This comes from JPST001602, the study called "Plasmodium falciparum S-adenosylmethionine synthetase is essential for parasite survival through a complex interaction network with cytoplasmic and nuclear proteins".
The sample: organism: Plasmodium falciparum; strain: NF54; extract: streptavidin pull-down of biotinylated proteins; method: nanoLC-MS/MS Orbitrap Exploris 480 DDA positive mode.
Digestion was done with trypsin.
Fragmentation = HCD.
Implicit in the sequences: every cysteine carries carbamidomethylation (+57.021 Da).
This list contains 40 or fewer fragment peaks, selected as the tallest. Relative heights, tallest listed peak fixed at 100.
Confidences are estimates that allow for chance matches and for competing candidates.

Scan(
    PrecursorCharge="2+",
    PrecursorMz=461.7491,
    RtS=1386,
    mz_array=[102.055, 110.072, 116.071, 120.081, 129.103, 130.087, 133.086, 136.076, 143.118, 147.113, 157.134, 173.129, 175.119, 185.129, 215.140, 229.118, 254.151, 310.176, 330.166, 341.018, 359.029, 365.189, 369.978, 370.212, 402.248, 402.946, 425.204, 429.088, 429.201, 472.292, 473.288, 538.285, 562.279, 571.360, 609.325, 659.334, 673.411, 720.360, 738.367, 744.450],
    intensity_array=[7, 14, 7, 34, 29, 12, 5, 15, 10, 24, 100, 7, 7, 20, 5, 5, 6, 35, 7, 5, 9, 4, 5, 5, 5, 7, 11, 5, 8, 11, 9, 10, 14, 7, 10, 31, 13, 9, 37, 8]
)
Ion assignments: 102.055 [immonium E]; 129.103 [y1-H2O]; 130.087 [y1-NH3]; 136.076 [immonium Y]; 147.113 [y1]; 157.134 [a2]; 185.129 [b2]; 229.118 [int(LD)]; 310.176 [y2]; 425.204 [y3]; 429.201 [int(EALD)]; 538.285 [y4]; 609.325 [y5]; 720.360 [y6-H2O]; 738.367 [y6]
Plausible peptides:
#1 AIEALDYK (0.99)
Chemical formula: C42H67N9O14 | Theoretical neutral mass: 921.4807 Da | Cleavages seen: 6 of 7 | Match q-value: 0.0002 | Neutral mass: 921.484 Da | Order not shown by the fragments: A1-I2